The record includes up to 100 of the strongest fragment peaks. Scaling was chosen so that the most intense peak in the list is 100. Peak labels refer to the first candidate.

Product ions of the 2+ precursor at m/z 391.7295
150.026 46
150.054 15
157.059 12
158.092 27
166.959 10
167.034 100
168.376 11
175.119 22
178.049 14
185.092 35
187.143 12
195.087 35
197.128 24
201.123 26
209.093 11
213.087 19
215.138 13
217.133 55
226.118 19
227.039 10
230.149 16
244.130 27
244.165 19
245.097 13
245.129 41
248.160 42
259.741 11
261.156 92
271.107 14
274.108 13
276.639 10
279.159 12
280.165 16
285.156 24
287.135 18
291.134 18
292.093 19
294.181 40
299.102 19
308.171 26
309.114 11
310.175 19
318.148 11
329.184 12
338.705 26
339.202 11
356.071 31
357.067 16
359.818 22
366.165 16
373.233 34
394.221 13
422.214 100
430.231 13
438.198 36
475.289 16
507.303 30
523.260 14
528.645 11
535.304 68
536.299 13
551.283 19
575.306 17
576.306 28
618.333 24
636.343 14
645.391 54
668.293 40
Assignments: {"y2": 248.160, "y4": 475.289, "y6": 645.391, "b2": 195.087, "b3": 308.171, "b4": 422.214, "b6": 636.343, "y2-H2O": 230.149, "b6-H2O": 618.333, "a4": 394.221, "GIN internal": 285.156, "NLT internal": 329.184}
Peptide candidates:
  HGINLTK, very strong, 99%
Modified residues: none | Share of listed intensity explained: 22% | Cleavages seen: 6 of 6 | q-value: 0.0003 | Protein: Bifunctional chorismate mutase/prephenate dehydratase (pheA, O67085) | Precursor neutral mass: 781.444 Da | Residues the ladder does not order: none

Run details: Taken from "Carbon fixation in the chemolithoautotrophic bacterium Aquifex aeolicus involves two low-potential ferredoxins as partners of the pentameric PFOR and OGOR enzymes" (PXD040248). In terms of species, the sample is from Aquifex aeolicus. Experimental condition: strain: VF5; material: cells; medium: SME mineral medium with thiosulfate under H2/CO2; time: late exponential phase; extract: total protein extract (5% SDS), S-Trap digestion. Enzymatic digestion was performed using trypsin. Measured on Q Exactive (HCD).